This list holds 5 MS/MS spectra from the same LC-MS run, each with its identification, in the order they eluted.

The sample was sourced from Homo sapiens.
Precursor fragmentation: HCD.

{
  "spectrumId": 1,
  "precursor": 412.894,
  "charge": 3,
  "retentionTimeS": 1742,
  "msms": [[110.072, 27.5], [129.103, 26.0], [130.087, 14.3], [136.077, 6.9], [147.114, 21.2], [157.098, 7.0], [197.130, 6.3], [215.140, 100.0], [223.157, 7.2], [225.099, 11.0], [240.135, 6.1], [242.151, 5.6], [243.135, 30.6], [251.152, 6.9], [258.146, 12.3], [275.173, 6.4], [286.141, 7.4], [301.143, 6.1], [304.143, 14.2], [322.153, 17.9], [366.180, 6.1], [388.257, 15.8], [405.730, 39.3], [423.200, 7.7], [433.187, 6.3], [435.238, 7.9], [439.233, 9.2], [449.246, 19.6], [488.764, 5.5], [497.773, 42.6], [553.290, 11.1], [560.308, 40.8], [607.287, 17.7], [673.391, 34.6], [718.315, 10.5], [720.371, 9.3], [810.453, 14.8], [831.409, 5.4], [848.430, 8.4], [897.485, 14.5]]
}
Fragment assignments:
| m/z | ion |
|---|---|
| 147.114 | y1 +K |
| 275.173 | y2 +Q |
| 388.257 | y3 +L |
| 560.308 | y5 +GD |
| 673.391 | y6 +I |
| 810.453 | y7 +H |
| 405.730 | y7^2 |
| 897.485 | y8 +S |
| 449.246 | y8^2 |
| 497.773 | y9^2 +P |
| 243.135 | b2 +LE |
| 129.103 | y1-H2O |
| 130.087 | y1-NH3 |
| 258.146 | y2-NH3 |
| 488.764 | y9-H2O^2 |
| 553.290 | y10-H2O^2 |
| 831.409 | b8-H2O |
| 215.140 | a2 |
| 223.157 | internal HI-CO |
| 225.099 | internal SH |
| 242.151 | internal LQ |
| 251.152 | internal HI |
| 286.141 | internal IGD |
| 304.143 | internal PSH-H2O |
| 322.153 | internal PSH |
| 423.200 | internal HIGD |
| 435.238 | internal PSHI |
| 607.287 | internal PSHIGD |
| 110.072 | immonium H |
Candidate sequences:
1) LEPSHIGDLQK (prob. 99%)
Chemical formula: C54H89N15O18
Backbone bonds with an ion: 8 of 10
Protein: FMR1-interacting protein NUFIP2 (NUFIP2, Q7Z417)

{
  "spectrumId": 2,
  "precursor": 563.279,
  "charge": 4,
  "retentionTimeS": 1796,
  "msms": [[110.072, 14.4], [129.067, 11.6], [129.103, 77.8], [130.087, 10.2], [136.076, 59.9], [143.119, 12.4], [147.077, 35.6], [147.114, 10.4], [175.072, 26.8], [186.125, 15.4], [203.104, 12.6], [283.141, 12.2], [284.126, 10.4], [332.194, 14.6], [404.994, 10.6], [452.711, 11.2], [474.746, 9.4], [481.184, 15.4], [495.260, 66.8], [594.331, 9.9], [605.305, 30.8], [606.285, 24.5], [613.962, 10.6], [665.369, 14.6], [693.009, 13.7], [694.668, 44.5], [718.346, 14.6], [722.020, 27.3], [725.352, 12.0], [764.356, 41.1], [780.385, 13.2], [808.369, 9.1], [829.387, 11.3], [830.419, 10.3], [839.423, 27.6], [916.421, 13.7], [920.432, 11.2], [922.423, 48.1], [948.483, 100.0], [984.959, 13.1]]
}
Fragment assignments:
| m/z | ion |
|---|---|
| 147.114 | y1 +K |
| 332.194 | y3 +GQ |
| 495.260 | y4 +Y |
| 594.331 | y5 +V |
| 665.369 | y6 +A |
| 780.385 | y7 +D |
| 948.483 | y9 +PA |
| 474.746 | y9^2 |
| 725.352 | y14^2 |
| 605.305 | y18^3 |
| 175.072 | b2 +SS |
| 916.421 | b9 |
| 129.103 | y1-H2O |
| 130.087 | y1-NH3 |
| 830.419 | y17-NH3^2 |
| 147.077 | a2 |
| 186.125 | internal GK |
| 284.126 | internal PAD |
| 110.072 | immonium H |
| 136.076 | immonium Y |
Candidate sequences:
1) SSYVHGGLDSNGKPADAVYGQK (prob. 99%)
Chemical formula: C97H148N28O34
Backbone bonds with an ion: 11 of 21
Protein: Ras GTPase-activating protein-binding protein 1 (G3BP1, Q13283)

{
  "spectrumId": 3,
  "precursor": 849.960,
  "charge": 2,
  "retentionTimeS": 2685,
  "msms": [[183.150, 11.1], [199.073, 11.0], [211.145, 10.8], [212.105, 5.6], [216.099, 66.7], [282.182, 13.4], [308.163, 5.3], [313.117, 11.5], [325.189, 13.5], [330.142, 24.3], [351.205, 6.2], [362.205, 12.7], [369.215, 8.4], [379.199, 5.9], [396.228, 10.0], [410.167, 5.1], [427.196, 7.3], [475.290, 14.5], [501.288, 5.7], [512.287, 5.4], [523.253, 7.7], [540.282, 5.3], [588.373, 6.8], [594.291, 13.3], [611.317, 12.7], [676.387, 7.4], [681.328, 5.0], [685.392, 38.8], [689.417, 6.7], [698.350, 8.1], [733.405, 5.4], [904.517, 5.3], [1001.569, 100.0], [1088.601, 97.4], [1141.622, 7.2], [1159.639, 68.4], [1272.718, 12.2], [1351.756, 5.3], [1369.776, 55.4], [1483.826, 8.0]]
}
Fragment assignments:
| m/z | ion |
|---|---|
| 362.205 | y4 |
| 475.290 | y5 +L |
| 588.373 | y6 +L |
| 689.417 | y7 +T |
| 904.517 | y9 +TN |
| 1001.569 | y10 +P |
| 501.288 | y10^2 |
| 1088.601 | y11 +S |
| 1159.639 | y12 +A |
| 1272.718 | y13 +L |
| 1369.776 | y14 +P |
| 685.392 | y14^2 |
| 1483.826 | y15 +N |
| 216.099 | b2 +SQ |
| 330.142 | b3 +N |
| 427.196 | b4 +P |
| 540.282 | b5 +L |
| 611.317 | b6 +A |
| 698.350 | b7 +S |
| 1141.622 | y12-H2O |
| 1351.756 | y14-H2O |
| 676.387 | y14-H2O^2 |
| 733.405 | y15-H2O^2 |
| 199.073 | b2-NH3 |
| 313.117 | b3-NH3 |
| 410.167 | b4-NH3 |
| 523.253 | b5-NH3 |
| 594.291 | b6-NH3 |
| 681.328 | b7-NH3 |
| 512.287 | a5 |
| 183.150 | internal PL-CO |
| 211.145 | internal PL |
| 212.105 | internal NP |
| 282.182 | internal PLA |
| 325.189 | internal NPL |
| 369.215 | internal PLAS |
| 396.228 | internal NPLA |
Candidate sequences:
1) SQNPLASPTNTLLGSAK (prob. 99%)
Chemical formula: C72H123N21O26
Backbone bonds with an ion: 11 of 16
Protein: FMR1-interacting protein NUFIP2 (NUFIP2, Q7Z417)

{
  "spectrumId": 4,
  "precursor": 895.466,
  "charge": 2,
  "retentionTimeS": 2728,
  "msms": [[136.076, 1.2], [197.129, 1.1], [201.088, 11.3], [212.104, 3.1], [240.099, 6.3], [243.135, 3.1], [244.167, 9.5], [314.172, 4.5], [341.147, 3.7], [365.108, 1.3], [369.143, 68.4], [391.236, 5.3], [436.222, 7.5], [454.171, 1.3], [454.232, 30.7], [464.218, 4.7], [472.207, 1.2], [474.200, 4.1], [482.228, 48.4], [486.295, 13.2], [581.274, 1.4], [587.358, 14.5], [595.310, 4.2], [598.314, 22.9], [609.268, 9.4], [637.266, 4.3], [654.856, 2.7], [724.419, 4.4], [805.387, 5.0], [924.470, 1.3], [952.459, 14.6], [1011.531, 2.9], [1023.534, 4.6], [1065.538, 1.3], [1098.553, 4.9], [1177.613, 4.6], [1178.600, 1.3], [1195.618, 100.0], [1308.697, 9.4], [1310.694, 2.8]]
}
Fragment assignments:
| m/z | ion |
|---|---|
| 244.167 | y2 +PK |
| 391.236 | y3 +F |
| 587.358 | y5 +PV |
| 724.419 | y6 +H |
| 1011.531 | y9 +GTE |
| 1098.553 | y10 +S |
| 1195.618 | y11 +P |
| 598.314 | y11^2 |
| 1308.697 | y12 +I |
| 654.856 | y12^2 |
| 240.099 | b3 +[Gln->pyro-Glu]-QGA |
| 369.143 | b4 +E |
| 482.228 | b5 +I |
| 595.310 | b6 +I |
| 1177.613 | y11-H2O |
| 1178.600 | y11-NH3 |
| 464.218 | b5-H2O |
| 212.104 | a3 |
| 341.147 | a4 |
| 454.232 | a5 |
| 197.129 | internal PV |
| 201.088 | internal AE |
| 243.135 | internal EI |
| 314.172 | internal AEI |
| 472.207 | internal PSGTE |
| 609.268 | internal PSGTEH |
Candidate sequences:
1) [Gln->pyro-Glu]-QGAEIIPSGTEHPVFPK (prob. 99%)
Chemical formula: C82H124N20O25
Backbone bonds with an ion: 10 of 16
Protein: FMR1-interacting protein NUFIP2 (NUFIP2, Q7Z417)

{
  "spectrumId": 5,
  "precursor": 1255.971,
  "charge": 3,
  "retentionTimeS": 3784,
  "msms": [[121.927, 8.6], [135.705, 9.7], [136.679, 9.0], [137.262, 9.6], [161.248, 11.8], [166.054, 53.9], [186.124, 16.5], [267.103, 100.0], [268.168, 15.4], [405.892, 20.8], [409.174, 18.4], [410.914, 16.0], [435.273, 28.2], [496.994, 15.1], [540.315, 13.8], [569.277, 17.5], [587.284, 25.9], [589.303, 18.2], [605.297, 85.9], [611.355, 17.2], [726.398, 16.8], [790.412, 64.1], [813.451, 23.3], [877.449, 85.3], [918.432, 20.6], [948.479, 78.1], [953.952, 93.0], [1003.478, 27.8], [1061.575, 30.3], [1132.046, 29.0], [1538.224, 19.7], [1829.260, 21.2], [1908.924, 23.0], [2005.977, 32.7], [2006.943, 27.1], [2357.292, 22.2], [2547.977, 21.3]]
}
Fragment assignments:
| m/z | ion |
|---|---|
| 166.054 | y1 +M[Oxidation] |
| 267.103 | y2 +T |
| 409.174 | y4 +AA |
| 605.297 | y6 +PV |
| 790.412 | y8 +GK |
| 877.449 | y9 +S |
| 948.479 | y10 +A |
| 1061.575 | y11 +I |
| 589.303 | b5 |
| 918.432 | b15^2 |
| 953.952 | b16^2 +A |
| 2005.977 | b17 +V |
| 1003.478 | b17^2 |
| 1132.046 | b19^2 +WA |
| 587.284 | y6-H2O |
| 813.451 | y9-CH4SO |
| 186.124 | a2 |
| 268.168 | internal PVA |
Candidate sequences:
1) NVDFLIAEYFEHVEEAVWAVETLIASGKPVAATM[Oxidation] (prob. 90%)
Chemical formula: C173H261N39O53S
Backbone bonds with an ion: 13 of 33
Protein: Betaine--homocysteine S-methyltransferase 1 (BHMT, Q93088)